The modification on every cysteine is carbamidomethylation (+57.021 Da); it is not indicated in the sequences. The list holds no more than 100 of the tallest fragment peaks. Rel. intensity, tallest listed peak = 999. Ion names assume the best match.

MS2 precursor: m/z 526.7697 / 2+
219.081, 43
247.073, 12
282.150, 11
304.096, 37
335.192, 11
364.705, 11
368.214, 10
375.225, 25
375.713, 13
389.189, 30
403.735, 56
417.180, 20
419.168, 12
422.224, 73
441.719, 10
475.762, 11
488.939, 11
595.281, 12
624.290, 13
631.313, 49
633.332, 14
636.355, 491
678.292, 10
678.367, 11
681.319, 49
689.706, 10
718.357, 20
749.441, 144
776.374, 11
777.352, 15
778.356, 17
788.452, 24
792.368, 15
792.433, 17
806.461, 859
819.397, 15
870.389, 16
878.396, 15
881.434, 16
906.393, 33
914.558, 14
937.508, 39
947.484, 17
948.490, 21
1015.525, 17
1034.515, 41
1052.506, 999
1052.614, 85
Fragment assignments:
219.081	a_2
247.073	b_2
304.096	b_3
335.192	y_3
375.225	y_6(2+)
403.735	y_7(2+)
417.180	b_4
422.224	y_4
631.313	b_5
636.355	y_5
749.441	y_6
788.452	y_7-H2O
806.461	y_7
819.397	b_7
937.508	y_8
Peptide matches:
1. DMGIK(hib)STSK | fairly high, 90%
Monoisotopic mass: 1051.5220 Da
Intensity explained: 54%
Backbone bonds with an ion: 7 of 8
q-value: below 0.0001
Order taken from the database: S8-K9

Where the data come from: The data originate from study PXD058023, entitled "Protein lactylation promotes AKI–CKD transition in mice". Organism of origin: Mus musculus. Recorded for this sample: material: kidney. Proteolysis: trypsin. Mass spectrometer: timsTOF Pro. Peaks come from MaxQuant's processed lists, in which most multiply charged fragments are given as 1+.